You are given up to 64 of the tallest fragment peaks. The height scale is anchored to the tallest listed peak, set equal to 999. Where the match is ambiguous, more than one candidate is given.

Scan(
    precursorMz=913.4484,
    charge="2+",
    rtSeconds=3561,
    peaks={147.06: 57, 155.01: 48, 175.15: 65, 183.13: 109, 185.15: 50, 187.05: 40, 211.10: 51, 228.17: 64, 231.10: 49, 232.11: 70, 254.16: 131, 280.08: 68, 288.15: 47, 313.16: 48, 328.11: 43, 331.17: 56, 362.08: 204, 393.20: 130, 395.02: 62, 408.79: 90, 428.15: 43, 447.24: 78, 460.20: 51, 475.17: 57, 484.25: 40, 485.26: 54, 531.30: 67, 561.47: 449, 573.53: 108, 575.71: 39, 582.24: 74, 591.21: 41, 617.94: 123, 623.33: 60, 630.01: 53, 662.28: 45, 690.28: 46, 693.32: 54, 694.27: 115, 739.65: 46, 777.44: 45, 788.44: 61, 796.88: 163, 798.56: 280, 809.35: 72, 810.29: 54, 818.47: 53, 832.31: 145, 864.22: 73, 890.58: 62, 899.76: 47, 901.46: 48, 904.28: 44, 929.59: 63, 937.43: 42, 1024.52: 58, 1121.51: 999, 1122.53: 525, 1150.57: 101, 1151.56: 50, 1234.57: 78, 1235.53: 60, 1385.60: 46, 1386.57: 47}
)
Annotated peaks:
175.15,y1+ +R
232.11,y2+ +G
331.17,y3+ +V
460.20,y4+ +E
531.30,y5+ +A
694.27,y6+ +Y
809.35,y7+ +D
937.43,y8+ +K
1024.52,y9+ +S
1121.51,y10+ +P
561.47,y10++
1234.57,y11+ +L
617.94,y11++
1385.60,y12+ +C[Trioxidation]
693.32,y12++
798.56,y14++ +PI
231.10,b2+ +VM
328.11,b3+ +P
313.16,y3-H2O+
1122.53,y10+ iso1
1235.53,y11+ iso1
1386.57,y12+ iso1
Putative peptide: VMPIC[Trioxidation]LPSKDYAEVGR, probability 90%
Calculated mass: 1824.8750 Da; Mass error: +4.0 ppm; Intensity explained: 54%; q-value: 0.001; Organism: Homo sapiens; Precursor neutral mass: 1824.882 Da; Residues the ladder does not order: V1-M2

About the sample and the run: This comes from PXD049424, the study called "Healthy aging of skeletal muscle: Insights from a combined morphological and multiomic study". The sample was taken from Homo sapiens. Recorded for this sample: material: skeletal muscle biopsy; clinical group: healthy (no neuromuscular disorder); extract: whole tissue protein lysate, tryptic digest. Proteolytic enzyme: trypsin. Measured on Orbitrap Fusion Lumos (HCD). Expect fragment mass errors of up to 0.5 m/z.